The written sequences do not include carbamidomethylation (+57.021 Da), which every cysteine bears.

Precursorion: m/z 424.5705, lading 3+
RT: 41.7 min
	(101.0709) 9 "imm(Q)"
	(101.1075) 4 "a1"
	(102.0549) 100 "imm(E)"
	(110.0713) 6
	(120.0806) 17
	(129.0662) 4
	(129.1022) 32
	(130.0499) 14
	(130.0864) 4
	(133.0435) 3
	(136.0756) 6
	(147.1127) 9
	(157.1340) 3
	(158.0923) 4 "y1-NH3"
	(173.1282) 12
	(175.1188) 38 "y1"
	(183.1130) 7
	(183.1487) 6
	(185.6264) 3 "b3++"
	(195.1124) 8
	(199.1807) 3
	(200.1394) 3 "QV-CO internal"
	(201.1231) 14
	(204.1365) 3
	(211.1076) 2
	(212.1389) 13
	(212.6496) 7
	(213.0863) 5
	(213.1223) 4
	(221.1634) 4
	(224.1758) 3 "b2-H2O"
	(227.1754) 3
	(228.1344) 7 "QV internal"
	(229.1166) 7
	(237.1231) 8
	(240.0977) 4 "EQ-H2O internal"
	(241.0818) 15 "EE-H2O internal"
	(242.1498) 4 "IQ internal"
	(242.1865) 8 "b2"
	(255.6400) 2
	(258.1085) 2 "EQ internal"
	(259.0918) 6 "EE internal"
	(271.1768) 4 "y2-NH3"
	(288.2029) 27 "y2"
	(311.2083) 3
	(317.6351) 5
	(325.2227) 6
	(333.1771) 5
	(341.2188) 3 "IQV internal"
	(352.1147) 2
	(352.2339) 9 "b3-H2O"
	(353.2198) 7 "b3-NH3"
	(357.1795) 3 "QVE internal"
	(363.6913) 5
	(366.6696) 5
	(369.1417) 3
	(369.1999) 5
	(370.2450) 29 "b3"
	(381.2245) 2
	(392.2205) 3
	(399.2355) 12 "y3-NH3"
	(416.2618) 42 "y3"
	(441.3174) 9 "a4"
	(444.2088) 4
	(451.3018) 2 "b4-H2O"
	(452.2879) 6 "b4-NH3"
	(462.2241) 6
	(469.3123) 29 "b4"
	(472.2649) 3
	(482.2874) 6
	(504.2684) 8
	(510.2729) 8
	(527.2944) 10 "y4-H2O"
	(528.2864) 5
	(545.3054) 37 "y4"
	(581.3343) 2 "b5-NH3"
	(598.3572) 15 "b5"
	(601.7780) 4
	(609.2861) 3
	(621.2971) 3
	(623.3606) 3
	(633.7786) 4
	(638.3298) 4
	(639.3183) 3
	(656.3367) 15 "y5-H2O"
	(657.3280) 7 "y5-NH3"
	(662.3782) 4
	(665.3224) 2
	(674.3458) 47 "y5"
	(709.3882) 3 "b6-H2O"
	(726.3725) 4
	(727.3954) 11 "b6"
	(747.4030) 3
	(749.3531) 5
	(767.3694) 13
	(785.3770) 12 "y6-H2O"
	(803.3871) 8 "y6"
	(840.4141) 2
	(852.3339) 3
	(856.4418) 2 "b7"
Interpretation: KIQVEEEQLR [very strong]
Modified residues: none
Monoisotopic mass: 1270.6881 Da
Order not fixed by the main ion series: K1-I2
Likely interfering peptide: VESLCEHNPM[+15.9949]LGHR, charge 4, m/z 424.45; its peaks: 229.1166 -> b2, 369.1999 -> y3, 482.2874 -> y4, 726.3725 -> y6, 840.4141 -> y7

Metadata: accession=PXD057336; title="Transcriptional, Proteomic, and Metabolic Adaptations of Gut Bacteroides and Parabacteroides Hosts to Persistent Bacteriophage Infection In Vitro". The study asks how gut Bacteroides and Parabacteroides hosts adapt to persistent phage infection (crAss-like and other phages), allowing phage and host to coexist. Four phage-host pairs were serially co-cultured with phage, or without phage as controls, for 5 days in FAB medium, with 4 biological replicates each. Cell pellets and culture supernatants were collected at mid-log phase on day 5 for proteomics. Protease used: trypsin. Data were collected with HCD fragmentation on Orbitrap Exploris 480.